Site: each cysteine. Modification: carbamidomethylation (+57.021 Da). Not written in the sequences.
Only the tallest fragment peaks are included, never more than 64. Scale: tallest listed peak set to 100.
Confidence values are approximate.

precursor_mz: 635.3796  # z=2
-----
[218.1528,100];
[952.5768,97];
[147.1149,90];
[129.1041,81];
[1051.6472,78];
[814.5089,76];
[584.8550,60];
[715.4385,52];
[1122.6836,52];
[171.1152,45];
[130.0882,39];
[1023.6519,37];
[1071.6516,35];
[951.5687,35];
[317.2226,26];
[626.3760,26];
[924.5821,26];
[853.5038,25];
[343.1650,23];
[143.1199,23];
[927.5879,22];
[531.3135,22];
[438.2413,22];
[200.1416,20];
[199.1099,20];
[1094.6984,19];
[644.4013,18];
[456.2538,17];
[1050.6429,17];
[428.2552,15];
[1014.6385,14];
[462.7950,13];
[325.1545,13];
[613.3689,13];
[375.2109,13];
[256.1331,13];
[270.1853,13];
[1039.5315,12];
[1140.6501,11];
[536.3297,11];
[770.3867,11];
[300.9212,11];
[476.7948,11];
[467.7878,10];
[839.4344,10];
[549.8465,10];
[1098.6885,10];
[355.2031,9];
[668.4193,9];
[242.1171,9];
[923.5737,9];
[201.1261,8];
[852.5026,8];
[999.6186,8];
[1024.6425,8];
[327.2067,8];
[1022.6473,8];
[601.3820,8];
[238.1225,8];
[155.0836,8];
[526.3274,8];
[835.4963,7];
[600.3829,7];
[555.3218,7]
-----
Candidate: TPGSIVAIRPMK (99%)
Chemical formula: C56H100N16O15S | Theoretical neutral mass: 1268.7275 Da | Mass error: +13.5 ppm | Intensity explained: 49% | Neutral mass: 1268.745 Da | Residues whose order the peaks leave open: P10-M11
Peak annotations:
129.1041,y1-H2O
130.0882,y1-NH3
147.1149,y1
155.0836,internal PG
171.1152,a2
199.1099,b2
201.1261,internal SI
238.1225,b3-H2O
242.1171,internal PGS
256.1331,b3
325.1545,b4-H2O
343.1650,b4
355.2031,internal PGSI
375.2109,y3
428.2552,a5
438.2413,b5-H2O
456.2538,b5
531.3135,y4
536.3297,y10++
555.3218,b6
584.8550,y11++
626.3760,p-H2O++
644.4013,y5
715.4385,y6
814.5089,y7
927.5879,y8
1071.6516,y10

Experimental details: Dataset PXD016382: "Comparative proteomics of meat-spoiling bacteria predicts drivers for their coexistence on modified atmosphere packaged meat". The sample: material: bacterial cells; medium: meat simulation medium; time: exponential growth phase. The enzyme used for digestion was trypsin. Which instrument and fragmentation? Q Exactive HF-X and HCD.